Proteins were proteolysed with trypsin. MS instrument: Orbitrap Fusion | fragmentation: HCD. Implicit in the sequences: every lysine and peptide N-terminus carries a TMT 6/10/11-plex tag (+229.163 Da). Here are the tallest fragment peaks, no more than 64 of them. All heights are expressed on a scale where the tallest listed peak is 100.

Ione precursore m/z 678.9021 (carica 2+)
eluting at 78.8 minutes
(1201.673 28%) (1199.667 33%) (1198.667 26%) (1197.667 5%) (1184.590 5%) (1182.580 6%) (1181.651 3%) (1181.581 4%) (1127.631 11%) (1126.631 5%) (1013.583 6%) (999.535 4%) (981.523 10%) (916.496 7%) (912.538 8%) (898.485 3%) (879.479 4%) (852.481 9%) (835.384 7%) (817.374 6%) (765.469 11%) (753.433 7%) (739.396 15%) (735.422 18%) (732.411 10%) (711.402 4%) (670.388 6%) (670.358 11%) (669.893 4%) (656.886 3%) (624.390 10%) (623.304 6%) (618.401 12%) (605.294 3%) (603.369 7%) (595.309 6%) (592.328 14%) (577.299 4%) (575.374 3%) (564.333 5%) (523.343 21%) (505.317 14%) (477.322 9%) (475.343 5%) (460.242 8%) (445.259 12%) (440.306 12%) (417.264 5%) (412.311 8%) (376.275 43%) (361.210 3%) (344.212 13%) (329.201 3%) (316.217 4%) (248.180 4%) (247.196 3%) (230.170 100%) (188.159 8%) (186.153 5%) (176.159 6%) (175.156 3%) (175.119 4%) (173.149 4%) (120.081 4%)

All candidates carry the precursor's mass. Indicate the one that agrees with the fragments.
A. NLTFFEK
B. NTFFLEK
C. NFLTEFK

Pick B, NTFFLEK.

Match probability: 99%
Matched peaks:
| m/z | ion |
|---|---|
| 376.28 | y1 |
| 505.32 | y2 |
| 618.40 | y3 |
| 765.47 | y4 |
| 912.54 | y5 |
| 1013.58 | y6 |
| 344.21 | b1 |
| 445.26 | b2 |
| 592.33 | b3 |
| 739.40 | b4 |
| 852.48 | b5 |
| 981.52 | b6 |
| 316.22 | a1 |
| 417.26 | a2 |
| 564.33 | a3 |
| 711.40 | a4 |
| 669.89 | parent-H2O++ |
| 670.39 | parent-NH3++ |
| 120.08 | imm F |
| 230.17 | cleaved tag |